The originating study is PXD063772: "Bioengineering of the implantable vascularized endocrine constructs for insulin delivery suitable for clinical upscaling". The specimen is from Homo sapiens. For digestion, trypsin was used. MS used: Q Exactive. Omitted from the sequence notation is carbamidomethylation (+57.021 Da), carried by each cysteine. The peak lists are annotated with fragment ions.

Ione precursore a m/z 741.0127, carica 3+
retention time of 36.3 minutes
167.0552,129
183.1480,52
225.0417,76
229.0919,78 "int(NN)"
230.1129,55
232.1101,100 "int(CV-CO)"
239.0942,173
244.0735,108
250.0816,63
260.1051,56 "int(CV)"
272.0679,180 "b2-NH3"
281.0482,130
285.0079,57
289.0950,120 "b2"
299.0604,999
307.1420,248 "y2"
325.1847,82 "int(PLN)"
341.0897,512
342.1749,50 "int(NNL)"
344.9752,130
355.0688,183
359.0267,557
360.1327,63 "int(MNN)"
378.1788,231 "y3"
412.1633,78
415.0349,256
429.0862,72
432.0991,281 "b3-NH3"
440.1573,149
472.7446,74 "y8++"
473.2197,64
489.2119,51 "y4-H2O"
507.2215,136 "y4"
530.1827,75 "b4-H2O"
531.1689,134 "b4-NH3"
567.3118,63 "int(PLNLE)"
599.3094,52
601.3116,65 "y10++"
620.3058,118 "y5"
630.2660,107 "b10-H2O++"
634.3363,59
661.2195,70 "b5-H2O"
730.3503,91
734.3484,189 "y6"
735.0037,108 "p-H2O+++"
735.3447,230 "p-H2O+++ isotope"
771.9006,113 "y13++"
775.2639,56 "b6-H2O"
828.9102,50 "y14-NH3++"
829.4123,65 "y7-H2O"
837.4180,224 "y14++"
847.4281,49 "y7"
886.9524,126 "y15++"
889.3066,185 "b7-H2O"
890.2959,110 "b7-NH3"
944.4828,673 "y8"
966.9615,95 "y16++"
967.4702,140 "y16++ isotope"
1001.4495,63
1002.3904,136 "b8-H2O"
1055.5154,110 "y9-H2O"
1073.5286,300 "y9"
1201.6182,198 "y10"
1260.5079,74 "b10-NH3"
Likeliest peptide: QCCVMNNLKEPLNLEACK, 99%
Mods: only the fixed ones
Monoisotopic mass: 2220.0160 Da
Mass error: +0.1 ppm
Bonds covered: 13 of 17